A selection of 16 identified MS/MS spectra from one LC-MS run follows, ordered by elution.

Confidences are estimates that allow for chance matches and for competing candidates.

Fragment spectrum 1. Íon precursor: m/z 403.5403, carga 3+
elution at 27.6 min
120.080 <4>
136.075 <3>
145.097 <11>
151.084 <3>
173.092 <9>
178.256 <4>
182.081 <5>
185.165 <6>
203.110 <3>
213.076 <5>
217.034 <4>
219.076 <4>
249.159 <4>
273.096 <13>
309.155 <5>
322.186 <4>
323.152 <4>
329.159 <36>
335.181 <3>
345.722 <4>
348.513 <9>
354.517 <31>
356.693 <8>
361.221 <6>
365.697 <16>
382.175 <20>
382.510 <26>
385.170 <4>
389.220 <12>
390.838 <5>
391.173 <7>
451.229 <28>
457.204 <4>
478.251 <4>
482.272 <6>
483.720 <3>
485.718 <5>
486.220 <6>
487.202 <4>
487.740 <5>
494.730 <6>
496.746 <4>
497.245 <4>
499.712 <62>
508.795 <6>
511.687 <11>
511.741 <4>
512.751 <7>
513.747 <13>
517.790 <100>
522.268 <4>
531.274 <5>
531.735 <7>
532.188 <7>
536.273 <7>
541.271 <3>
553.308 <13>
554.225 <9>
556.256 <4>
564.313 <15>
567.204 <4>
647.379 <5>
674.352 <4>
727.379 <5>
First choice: HSKEYIERF
ID confidence: strong
Close rivals: nothing close
Chemical formula: C55H81N15O16
Bonds covered: 6 of 8
Peak annotations: 322.19 y2; 451.23 y3; 564.31 y4; 727.38 y5; 536.27 y8++; 323.15 b5++; 522.27 b8++; 335.18 b3-H2O; 513.75 b8-NH3++; 120.08 imm(F); 136.08 imm(Y)

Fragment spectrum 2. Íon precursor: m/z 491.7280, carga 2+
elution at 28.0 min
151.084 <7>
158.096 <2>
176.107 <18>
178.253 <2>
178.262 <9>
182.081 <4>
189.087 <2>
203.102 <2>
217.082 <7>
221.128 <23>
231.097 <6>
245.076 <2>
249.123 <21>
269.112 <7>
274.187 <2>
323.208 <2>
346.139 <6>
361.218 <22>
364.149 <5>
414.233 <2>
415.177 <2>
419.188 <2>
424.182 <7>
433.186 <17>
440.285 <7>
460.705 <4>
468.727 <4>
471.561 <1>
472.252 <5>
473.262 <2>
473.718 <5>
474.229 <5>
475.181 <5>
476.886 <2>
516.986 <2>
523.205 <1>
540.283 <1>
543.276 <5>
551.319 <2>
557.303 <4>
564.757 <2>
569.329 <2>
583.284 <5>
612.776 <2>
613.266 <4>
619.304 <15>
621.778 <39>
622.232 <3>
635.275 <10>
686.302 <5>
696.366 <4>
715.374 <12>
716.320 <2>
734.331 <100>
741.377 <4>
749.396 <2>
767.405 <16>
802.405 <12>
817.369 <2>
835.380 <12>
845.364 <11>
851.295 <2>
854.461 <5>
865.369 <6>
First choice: FTDEESRV
ID confidence: very strong
Close rivals: nothing close
Chemical formula: C41H63N11O17
Bonds covered: 6 of 7
Peak annotations: 274.19 y2; 361.22 y3; 619.30 y5; 734.33 y6; 835.38 y7; 249.12 b2; 364.15 b3; 622.23 b5; 865.37 b7; 433.19 b7++; 472.25 y4-H2O; 716.32 y6-H2O; 817.37 y7-H2O; 346.14 b3-H2O; 475.18 b4-H2O; 424.18 b7-H2O++; 221.13 a2; 245.08 DE internal
Further peaks fit a co-eluting peptide: SEALRSASY (2+), giving 182.08 y1; 217.08 b2; 269.11 y2; 557.30 b5; 583.28 y5; 696.37 y6; 715.37 b7; 767.41 y7; 802.41 b8

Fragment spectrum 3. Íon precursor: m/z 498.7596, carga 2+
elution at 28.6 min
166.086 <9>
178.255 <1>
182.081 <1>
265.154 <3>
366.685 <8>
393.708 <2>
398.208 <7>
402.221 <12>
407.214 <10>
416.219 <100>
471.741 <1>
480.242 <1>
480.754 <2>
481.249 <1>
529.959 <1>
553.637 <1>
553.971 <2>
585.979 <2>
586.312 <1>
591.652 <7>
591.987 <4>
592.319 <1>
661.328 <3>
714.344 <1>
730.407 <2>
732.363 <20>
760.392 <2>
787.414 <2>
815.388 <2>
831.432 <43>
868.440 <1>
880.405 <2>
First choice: RTSTSQAVF
ID confidence: strong
Close rivals: nothing close
Chemical formula: C42H69N13O15
Bonds covered: 3 of 8
Peak annotations: 166.09 y1; 265.15 y2; 661.33 b6; 732.36 b7; 366.69 b7++; 831.43 b8; 416.22 b8++; 407.21 b8-H2O++

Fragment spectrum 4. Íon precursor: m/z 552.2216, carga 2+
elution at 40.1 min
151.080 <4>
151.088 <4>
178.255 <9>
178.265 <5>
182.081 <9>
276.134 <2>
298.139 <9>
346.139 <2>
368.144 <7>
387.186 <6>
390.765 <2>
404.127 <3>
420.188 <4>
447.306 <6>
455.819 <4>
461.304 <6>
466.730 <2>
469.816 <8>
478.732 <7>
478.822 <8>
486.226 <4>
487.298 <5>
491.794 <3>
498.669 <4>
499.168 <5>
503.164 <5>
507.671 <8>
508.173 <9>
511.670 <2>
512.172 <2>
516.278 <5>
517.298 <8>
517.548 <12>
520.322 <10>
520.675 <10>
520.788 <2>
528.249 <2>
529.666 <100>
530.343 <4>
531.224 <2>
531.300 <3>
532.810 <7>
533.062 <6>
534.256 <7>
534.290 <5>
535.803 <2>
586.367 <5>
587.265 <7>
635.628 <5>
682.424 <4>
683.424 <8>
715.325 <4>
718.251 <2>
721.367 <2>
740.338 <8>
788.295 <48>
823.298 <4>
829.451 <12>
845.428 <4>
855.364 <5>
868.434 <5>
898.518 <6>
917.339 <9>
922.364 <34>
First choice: VSEDCIQM[Oxidation]Y
ID confidence: strong
Close rivals: nothing close
Chemical formula: C45H70N10O18S2
Bonds covered: 3 of 8
Peak annotations: 182.08 y1; 788.30 y6; 917.34 y7; 922.36 b8; 298.14 b3-H2O

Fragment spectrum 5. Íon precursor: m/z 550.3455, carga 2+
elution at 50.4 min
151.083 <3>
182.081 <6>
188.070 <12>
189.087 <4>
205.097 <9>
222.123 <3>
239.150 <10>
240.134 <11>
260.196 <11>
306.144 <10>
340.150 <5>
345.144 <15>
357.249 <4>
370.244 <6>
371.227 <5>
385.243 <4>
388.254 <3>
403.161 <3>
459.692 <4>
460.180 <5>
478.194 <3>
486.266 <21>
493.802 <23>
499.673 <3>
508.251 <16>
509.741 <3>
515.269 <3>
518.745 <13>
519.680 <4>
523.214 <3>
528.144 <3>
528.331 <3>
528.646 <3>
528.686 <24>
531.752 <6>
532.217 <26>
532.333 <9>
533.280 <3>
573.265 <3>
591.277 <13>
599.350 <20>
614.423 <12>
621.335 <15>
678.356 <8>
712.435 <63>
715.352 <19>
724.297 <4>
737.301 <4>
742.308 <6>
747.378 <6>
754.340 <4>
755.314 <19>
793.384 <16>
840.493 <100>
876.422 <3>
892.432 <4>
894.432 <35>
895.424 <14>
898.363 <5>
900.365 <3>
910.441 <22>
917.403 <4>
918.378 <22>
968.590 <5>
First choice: TRIDLIQKL
ID confidence: very strong
Close rivals: nothing close
Chemical formula: C49H90N14O14
Bonds covered: 5 of 8
Peak annotations: 260.20 y2; 388.25 y3; 614.42 y5; 486.27 b4; 599.35 b5; 712.44 b6; 840.49 b7; 968.59 b8; 370.24 y3-H2O; 371.23 y3-NH3

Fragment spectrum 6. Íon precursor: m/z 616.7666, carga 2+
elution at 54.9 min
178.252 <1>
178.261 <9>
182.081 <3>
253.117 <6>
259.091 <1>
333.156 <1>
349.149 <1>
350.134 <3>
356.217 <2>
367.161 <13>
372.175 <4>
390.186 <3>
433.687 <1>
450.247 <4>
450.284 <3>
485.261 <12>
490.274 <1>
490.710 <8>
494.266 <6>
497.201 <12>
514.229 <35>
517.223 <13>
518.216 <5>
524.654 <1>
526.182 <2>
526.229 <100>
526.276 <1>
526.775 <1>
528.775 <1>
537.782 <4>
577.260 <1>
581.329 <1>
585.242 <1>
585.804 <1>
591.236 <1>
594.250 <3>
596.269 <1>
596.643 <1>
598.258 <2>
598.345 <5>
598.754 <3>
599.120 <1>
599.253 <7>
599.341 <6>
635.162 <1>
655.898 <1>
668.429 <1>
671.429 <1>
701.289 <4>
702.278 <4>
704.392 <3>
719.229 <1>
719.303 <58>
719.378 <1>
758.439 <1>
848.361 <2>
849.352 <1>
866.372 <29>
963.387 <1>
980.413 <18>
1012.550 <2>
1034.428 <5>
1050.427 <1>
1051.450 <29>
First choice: QTDQM[Oxidation]VFNAY
ID confidence: strong
Close rivals: nothing close
Chemical formula: C53H77N13O19S
Bonds covered: 4 of 9
Peak annotations: 182.08 y1; 253.12 y2; 367.16 y3; 514.23 y4; 719.30 b6; 866.37 b7; 980.41 b8; 1051.45 b9; 349.15 y3-H2O; 350.13 y3-NH3; 497.20 y4-NH3; 596.27 y5-NH3; 701.29 b6-H2O; 702.28 b6-NH3; 848.36 b7-H2O; 963.39 b8-NH3; 1034.43 b9-NH3; 333.16 FNA internal

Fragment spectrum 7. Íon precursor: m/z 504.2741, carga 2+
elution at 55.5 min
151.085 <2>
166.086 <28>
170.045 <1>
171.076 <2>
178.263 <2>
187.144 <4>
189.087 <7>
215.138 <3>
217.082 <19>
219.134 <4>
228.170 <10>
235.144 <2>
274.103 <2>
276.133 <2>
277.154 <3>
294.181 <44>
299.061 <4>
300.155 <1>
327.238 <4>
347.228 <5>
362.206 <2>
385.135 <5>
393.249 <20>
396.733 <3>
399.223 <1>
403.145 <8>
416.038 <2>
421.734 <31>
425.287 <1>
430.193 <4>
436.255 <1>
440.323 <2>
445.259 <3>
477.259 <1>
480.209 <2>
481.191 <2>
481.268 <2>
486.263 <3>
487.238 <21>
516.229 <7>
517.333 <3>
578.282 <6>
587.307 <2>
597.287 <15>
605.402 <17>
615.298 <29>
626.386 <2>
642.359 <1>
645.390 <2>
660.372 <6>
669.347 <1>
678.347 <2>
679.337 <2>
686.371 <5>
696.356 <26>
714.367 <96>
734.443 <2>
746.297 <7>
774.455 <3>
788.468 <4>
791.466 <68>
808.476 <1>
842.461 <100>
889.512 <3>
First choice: SEGELVVKF
ID confidence: very strong
Close rivals: nothing close
Chemical formula: C46H74N10O15
Bonds covered: 7 of 8
Peak annotations: 166.09 y1; 294.18 y2; 393.25 y3; 605.40 y5; 734.44 y6; 791.47 y7; 217.08 b2; 274.10 b3; 403.15 b4; 516.23 b5; 615.30 b6; 714.37 b7; 842.46 b8; 421.73 b8++; 277.15 y2-NH3; 385.14 b4-H2O; 597.29 b6-H2O; 696.36 b7-H2O; 189.09 a2; 587.31 a6; 686.37 a7; 228.17 VK internal; 300.16 GEL internal; 327.24 VVK internal; 399.22 GELV internal; 440.32 LVVK internal

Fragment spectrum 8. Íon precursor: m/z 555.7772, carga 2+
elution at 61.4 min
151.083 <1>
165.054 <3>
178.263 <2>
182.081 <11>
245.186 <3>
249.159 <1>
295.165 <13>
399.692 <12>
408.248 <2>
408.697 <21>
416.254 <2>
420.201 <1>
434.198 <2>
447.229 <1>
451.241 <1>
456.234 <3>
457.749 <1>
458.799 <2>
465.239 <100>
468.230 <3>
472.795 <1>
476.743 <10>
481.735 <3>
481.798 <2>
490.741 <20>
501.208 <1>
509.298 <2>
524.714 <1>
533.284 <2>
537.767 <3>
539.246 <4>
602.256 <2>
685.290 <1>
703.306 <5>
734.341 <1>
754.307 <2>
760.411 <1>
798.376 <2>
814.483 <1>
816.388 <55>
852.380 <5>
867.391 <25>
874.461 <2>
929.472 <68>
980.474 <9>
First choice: HSEFTTLLY
ID confidence: very strong
Close rivals: nothing close
Chemical formula: C52H75N11O16
Bonds covered: 5 of 8
Peak annotations: 182.08 y1; 295.17 y2; 408.25 y3; 509.30 y4; 501.21 b4; 602.26 b5; 703.31 b6; 816.39 b7; 408.70 b7++; 929.47 b8; 465.24 b8++; 685.29 b6-H2O; 798.38 b7-H2O; 399.69 b7-H2O++; 456.23 b8-H2O++

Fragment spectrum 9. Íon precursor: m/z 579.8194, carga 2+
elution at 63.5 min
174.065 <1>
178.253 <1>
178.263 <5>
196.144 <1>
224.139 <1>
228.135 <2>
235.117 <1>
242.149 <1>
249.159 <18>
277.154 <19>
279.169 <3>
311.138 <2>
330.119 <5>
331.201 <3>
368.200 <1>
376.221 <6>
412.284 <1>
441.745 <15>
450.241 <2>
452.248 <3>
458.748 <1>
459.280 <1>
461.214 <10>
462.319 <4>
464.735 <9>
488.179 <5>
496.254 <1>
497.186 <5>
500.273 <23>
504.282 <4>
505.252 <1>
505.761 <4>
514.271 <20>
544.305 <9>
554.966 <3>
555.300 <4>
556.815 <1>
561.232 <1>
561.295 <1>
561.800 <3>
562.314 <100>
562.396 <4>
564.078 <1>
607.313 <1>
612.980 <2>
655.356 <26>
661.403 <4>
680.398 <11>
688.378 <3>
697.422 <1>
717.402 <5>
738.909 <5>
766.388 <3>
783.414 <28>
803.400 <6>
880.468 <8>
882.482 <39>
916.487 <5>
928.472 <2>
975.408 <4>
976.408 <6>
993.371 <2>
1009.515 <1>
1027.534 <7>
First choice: YLVQGRYFL
ID confidence: very strong
Close rivals: nothing close
Chemical formula: C57H83N13O13
Bonds covered: 6 of 8
Peak annotations: 279.17 y2; 655.36 y5; 783.41 y6; 882.48 y7; 441.75 y7++; 277.15 b2; 376.22 b3; 504.28 b4; 717.40 b6; 880.47 b7; 1027.53 b8; 514.27 b8++; 766.39 y6-NH3; 1009.52 b8-H2O; 505.76 b8-NH3++; 249.16 a2; 228.14 VQ internal; 311.14 YF internal; 505.25 QGRY internal

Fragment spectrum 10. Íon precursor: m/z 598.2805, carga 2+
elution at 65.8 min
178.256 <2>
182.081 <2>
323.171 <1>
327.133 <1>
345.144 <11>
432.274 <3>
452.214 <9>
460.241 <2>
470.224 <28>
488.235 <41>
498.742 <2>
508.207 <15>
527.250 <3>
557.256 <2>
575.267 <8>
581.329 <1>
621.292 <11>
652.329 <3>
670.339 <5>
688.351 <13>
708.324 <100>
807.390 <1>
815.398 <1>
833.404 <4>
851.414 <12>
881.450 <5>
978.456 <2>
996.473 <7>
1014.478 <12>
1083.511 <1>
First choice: ATESVSLYYY
ID confidence: very strong
Close rivals: nothing close
Chemical formula: C56H78N10O19
Bonds covered: 6 of 9
Peak annotations: 182.08 y1; 345.14 y2; 508.21 y3; 621.29 y4; 708.32 y5; 807.39 y6; 488.24 b5; 575.27 b6; 688.35 b7; 851.41 b8; 1014.48 b9; 327.13 y2-H2O; 470.22 b5-H2O; 557.26 b6-H2O; 670.34 b7-H2O; 833.40 b8-H2O; 996.47 b9-H2O; 460.24 a5; 527.25 SLYY internal

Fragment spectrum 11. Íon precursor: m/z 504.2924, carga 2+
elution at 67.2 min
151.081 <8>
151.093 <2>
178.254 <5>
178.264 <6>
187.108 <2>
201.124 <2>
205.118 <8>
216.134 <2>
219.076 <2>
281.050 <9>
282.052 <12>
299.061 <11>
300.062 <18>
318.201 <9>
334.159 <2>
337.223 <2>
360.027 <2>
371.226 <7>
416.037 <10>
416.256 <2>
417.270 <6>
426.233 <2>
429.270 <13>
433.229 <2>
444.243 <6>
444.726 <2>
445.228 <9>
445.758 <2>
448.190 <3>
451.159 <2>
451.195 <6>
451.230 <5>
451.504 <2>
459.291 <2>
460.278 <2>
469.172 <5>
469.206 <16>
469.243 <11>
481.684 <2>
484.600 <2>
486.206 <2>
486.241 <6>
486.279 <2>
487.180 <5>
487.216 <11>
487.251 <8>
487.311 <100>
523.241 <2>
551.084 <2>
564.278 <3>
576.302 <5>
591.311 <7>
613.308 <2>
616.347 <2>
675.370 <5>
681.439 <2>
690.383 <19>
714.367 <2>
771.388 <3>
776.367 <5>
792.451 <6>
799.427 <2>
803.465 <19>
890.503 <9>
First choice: SKIDFVLSV
ID confidence: very strong
Close rivals: nothing close
Chemical formula: C47H78N10O14
Bonds covered: 6 of 8
Peak annotations: 205.12 y2; 318.20 y3; 417.27 y4; 792.45 y7; 216.13 b2; 444.24 b4; 591.31 b5; 690.38 b6; 803.47 b7; 890.50 b8; 445.76 b8++; 187.11 y2-H2O; 426.23 b4-H2O

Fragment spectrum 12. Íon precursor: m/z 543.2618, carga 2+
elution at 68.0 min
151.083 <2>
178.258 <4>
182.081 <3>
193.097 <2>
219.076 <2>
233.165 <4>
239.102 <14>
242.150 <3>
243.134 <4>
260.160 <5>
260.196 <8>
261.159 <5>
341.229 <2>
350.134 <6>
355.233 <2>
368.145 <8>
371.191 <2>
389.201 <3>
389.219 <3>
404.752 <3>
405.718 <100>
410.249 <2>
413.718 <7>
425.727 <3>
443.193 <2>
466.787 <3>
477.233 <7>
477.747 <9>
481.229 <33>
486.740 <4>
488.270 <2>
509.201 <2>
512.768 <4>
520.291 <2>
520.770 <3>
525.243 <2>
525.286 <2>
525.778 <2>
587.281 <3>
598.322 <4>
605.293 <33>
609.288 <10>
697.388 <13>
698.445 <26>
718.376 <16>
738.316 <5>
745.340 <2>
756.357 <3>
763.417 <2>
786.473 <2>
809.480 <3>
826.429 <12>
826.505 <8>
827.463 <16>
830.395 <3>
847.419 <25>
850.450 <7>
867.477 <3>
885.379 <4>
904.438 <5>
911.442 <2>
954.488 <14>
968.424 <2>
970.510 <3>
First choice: LSEFQLEGY
ID confidence: very strong
Close rivals: nothing close
Chemical formula: C50H72N10O17
Bonds covered: 6 of 8
Peak annotations: 182.08 y1; 239.10 y2; 368.15 y3; 481.23 y4; 609.29 y5; 756.36 y6; 477.23 b4; 605.29 b5; 718.38 b6; 847.42 b7; 904.44 b8; 350.13 y3-H2O; 587.28 b5-H2O; 830.40 b7-NH3; 371.19 QLE internal
Further peaks fit a co-eluting peptide: FLQPELVKL (2+), giving 260.20 y2; 261.16 b2; 389.22 b3; 698.45 y6; 826.51 y7; 827.46 b7

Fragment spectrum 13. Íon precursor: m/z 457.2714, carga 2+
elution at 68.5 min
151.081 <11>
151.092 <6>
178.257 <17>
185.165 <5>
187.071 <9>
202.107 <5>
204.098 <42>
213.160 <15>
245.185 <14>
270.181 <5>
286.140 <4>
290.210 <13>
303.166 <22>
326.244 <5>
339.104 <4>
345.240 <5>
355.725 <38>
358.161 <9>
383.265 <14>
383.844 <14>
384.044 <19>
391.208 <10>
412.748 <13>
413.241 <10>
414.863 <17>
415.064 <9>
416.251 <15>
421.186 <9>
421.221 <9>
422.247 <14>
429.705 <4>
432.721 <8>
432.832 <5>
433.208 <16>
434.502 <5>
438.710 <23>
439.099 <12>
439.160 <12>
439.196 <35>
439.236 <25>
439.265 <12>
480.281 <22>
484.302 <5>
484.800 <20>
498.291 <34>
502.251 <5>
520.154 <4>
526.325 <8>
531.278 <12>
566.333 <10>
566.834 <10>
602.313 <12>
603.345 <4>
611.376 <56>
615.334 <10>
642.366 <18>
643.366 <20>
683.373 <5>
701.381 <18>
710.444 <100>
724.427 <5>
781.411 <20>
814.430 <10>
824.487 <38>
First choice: VLVADLVNA
ID confidence: very strong
Close rivals: nothing close
Chemical formula: C41H72N10O13
Bonds covered: 7 of 8
Peak annotations: 204.10 y2; 303.17 y3; 416.25 y4; 531.28 y5; 602.31 y6; 701.38 y7; 213.16 b2; 383.27 b4; 498.29 b5; 611.38 b6; 710.44 b7; 824.49 b8; 187.07 y2-NH3; 286.14 y3-NH3; 683.37 y7-H2O; 480.28 b5-H2O; 185.17 a2

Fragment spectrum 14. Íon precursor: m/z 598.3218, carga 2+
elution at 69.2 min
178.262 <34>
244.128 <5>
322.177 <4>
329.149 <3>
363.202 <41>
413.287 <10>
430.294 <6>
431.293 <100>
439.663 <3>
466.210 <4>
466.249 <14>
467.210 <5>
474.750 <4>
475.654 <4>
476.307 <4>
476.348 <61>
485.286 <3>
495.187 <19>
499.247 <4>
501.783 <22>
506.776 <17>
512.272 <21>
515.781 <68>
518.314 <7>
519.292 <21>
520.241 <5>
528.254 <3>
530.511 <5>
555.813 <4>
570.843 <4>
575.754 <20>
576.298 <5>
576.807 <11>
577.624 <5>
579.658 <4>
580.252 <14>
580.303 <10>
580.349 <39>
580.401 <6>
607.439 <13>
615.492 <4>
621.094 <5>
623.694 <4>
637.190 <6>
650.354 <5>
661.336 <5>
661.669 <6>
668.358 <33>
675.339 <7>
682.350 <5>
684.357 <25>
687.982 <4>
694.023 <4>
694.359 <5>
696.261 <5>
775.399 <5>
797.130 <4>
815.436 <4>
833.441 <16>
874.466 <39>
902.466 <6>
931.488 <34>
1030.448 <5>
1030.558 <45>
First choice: FSKPSDLVGVF
ID confidence: very strong
Close rivals: nothing close
Chemical formula: C57H86N12O16
Bonds covered: 5 of 10
Peak annotations: 322.18 y3; 833.44 y8; 363.20 b3; 775.40 b7; 874.47 b8; 931.49 b9; 466.25 b9++; 1030.56 b10; 515.78 b10++; 815.44 y8-H2O; 506.78 b10-H2O++; 512.27 PSDLV internal

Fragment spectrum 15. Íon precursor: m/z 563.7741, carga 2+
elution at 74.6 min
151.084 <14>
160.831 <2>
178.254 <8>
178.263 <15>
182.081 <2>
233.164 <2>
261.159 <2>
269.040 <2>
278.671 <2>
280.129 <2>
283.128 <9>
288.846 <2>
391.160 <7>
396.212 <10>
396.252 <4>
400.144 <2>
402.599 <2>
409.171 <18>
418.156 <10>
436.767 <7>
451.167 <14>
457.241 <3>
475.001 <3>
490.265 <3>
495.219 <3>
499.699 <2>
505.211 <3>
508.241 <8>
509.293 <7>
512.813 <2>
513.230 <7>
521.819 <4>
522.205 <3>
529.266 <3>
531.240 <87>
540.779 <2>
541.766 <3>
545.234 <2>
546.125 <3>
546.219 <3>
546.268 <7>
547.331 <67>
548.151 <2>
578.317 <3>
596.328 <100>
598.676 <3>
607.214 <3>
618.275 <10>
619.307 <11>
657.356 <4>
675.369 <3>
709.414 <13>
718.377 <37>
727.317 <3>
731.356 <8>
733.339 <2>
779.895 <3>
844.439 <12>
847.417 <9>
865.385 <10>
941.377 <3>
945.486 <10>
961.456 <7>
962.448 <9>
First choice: LTFQEVENF
ID confidence: very strong
Close rivals: nothing close
Chemical formula: C52H75N11O17
Bonds covered: 5 of 8
Peak annotations: 280.13 y2; 409.17 y3; 508.24 y4; 490.27 b4; 619.31 b5; 718.38 b6; 847.42 b7; 961.46 b8; 391.16 y3-H2O
Further peaks fit a co-eluting peptide: SSDGAISLLTY (2+), giving 182.08 y1; 283.13 y2; 396.21 y3; 418.16 b5; 509.29 y4; 531.24 b6; 596.33 y5; 618.28 b7; 709.41 y6; 731.36 b8; 844.44 b9; 945.49 b10

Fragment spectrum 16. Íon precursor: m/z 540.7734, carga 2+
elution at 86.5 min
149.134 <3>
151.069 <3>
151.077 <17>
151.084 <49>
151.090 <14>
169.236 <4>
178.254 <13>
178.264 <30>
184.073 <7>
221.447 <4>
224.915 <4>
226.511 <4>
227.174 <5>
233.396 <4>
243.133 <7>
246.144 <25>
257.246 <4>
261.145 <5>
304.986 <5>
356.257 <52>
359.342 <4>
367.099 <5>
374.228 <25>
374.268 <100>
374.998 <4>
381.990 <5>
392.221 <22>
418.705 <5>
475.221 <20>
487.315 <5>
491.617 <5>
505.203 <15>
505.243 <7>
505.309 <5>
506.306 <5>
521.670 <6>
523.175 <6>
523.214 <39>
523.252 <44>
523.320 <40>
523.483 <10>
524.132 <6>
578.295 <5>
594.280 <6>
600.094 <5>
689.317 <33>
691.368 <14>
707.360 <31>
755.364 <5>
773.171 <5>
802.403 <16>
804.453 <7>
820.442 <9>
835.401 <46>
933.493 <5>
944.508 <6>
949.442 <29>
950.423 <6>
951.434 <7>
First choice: M[Oxidation]EIIGQFNL
ID confidence: strong
Close rivals: nothing close
Chemical formula: C48H77N11O15S
Bonds covered: 6 of 8
Peak annotations: 246.14 y2; 578.30 y5; 691.37 y6; 804.45 y7; 933.49 y8; 835.40 b7; 949.44 b8

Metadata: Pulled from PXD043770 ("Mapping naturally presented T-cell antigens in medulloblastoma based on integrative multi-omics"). The origin of the sample is Homo sapiens. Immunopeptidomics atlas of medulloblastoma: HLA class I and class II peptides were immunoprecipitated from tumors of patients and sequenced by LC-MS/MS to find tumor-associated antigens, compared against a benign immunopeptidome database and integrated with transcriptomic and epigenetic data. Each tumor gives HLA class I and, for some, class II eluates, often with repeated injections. Sample conditions: material: brain tumor tissue; clinical group: medulloblastoma; extract: HLA class I immunoprecipitation (W6/32). No digest: the peptides were measured without adding a protease. How were the spectra acquired? On Orbitrap Fusion Lumos, using CID.